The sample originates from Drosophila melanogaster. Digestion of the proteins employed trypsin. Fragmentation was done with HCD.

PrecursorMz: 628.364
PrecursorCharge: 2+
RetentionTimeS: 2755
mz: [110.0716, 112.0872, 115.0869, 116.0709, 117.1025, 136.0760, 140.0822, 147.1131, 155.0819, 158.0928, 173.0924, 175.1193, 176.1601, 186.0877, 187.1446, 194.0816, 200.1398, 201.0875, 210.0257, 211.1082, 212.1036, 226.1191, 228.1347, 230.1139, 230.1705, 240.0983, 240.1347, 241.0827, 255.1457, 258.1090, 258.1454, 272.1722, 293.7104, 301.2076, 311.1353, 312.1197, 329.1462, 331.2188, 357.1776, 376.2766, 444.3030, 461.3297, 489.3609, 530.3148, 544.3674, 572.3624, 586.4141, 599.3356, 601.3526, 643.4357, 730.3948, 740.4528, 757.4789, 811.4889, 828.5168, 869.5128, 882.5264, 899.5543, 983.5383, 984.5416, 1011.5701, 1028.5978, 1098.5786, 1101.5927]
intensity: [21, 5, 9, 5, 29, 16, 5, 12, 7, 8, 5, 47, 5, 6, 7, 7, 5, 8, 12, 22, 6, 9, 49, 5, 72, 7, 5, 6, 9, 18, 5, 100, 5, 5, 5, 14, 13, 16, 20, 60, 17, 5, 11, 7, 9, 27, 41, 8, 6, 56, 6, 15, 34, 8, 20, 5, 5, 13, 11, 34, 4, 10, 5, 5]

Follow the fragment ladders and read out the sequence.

Neutral precursor mass: 1254.713 Da, from m/z 628.364 at charge 2+.

y series from the C-terminal end, starting value H2O + H+ (19.018):
y1 376.2766: +357.2588 = K(+229.16)
y2 489.3609: +113.0843 = L/I
y3 586.4141: +97.0532 = P
y4 643.4357: +57.0216 = G
y5 757.4789: +114.0432 = N
y6 828.5168: +71.0379 = A
y7 899.5543: +71.0375 = A
y8 1028.5978: +129.0435 = E
What remains between the final y ion and the whole peptide (MH+)? 227.12 = perhaps A + R, or L/I + N, or Q + V (order unknown)

b series, read from the N-terminus, starting from a proton (1.007):
b2 228.1347: +227.1274 = perhaps A + R, or L/I + N, or Q + V (order unknown)
b3 357.1776: +129.0429 = E

These steps get as far as <gap 227.1274>EAANGPLK[+229.1629], leaving the gaps open. Any L could be I.

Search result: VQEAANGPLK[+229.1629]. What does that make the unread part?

Gap 227.1274 -> VQ (227.127)
Its calculated mass is 1254.713 Da, and the precursor gives 1254.713.

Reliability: almost certain
What each peak is: cleaved tag at 230.1705, y1 at 376.2766, y4 at 643.4357, b2 at 228.1347, y3 at 586.4141, y5 at 757.4789, b2-17 at 211.1082, b3 at 357.1776, y6 at 828.5168, y5-17 at 740.4528, y7 at 899.5543, internal QEA at 329.1462, y2 at 489.3609, y8 at 1028.5978, y6-17 at 811.4889, y7-17 at 882.5264, a2 at 200.1398, internal QEA-18 at 311.1353, y8-17 at 1011.5701